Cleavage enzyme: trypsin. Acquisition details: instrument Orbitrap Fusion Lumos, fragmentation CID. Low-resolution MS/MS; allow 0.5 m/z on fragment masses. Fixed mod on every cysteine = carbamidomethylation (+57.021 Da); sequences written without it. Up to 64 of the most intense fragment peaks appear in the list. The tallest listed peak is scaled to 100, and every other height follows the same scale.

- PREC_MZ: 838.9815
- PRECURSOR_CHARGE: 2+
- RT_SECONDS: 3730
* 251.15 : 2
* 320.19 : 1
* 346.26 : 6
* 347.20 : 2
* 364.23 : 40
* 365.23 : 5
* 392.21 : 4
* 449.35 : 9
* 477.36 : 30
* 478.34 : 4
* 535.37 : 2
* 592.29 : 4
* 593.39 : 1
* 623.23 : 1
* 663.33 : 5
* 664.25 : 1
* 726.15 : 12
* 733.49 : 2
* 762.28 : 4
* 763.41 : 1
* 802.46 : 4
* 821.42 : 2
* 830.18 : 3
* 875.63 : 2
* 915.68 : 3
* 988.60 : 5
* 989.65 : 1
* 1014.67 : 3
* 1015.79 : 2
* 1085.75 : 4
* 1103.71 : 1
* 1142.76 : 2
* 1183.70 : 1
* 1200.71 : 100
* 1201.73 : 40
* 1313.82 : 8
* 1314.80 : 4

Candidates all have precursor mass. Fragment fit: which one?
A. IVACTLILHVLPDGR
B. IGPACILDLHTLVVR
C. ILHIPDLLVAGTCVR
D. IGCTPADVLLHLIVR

Answer: C
Match counts for b and y ions: 1 for A, 0 for B, 17 for C and 1 for D.

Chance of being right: 99%
Peak identities: {"b3-H2O": 346.26, "b3": 364.23, "b3 M+1": 365.23, "a4": 449.35, "b4": 477.36, "b4 M+1": 478.34, "y4": 535.37, "y5": 592.29, "y5 M+1": 593.39, "y6": 663.33, "y6 M+1": 664.25, "y13++": 726.15, "b7": 802.46, "p-H2O++": 830.18, "y8": 875.63, "b8": 915.68, "y9": 988.60, "y9 M+1": 989.65, "b9": 1014.67, "b9 M+1": 1015.79, "b10": 1085.75, "b11": 1142.76, "y11": 1200.71, "y11 M+1": 1201.73, "y12": 1313.82, "y12 M+1": 1314.80}